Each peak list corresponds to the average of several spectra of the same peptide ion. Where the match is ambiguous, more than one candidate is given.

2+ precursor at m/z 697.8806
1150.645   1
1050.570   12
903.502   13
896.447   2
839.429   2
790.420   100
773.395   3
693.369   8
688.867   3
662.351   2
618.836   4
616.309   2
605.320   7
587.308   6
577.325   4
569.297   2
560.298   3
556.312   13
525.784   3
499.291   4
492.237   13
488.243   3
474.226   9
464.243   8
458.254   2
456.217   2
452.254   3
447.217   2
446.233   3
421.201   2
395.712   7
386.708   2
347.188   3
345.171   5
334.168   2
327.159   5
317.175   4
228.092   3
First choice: ASSVFIPHGPGAVR (very strong)
Mods: none
Formula: C63H99N19O17
Monoisotopic mass: 1393.7466 Da
Bonds covered: 8 of 13
Identified fragments:
| m/z | ion |
|---|---|
| 499.291 | y5 |
| 556.312 | y6 |
| 693.369 | y7 |
| 347.188 | y7++ |
| 790.420 | y8 |
| 395.712 | y8++ |
| 903.502 | y9 |
| 452.254 | y9++ |
| 1050.570 | y10 |
| 618.836 | y12++ |
| 662.351 | y13++ |
| 345.171 | b4 |
| 492.237 | b5 |
| 605.320 | b6 |
| 839.429 | b8 |
| 896.447 | b9 |
| 773.395 | y8-NH3 |
| 228.092 | b3-H2O |
| 327.159 | b4-H2O |
| 474.226 | b5-H2O |
| 587.308 | b6-H2O |
| 317.175 | a4 |
| 464.243 | a5 |
| 577.325 | a6 |
| 688.867 | prec-H2O++ |
| 334.168 | internal-SVF |
| 421.201 | internal-SSVF |

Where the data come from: Sample origin: Zea mays. The fragments were produced by CID.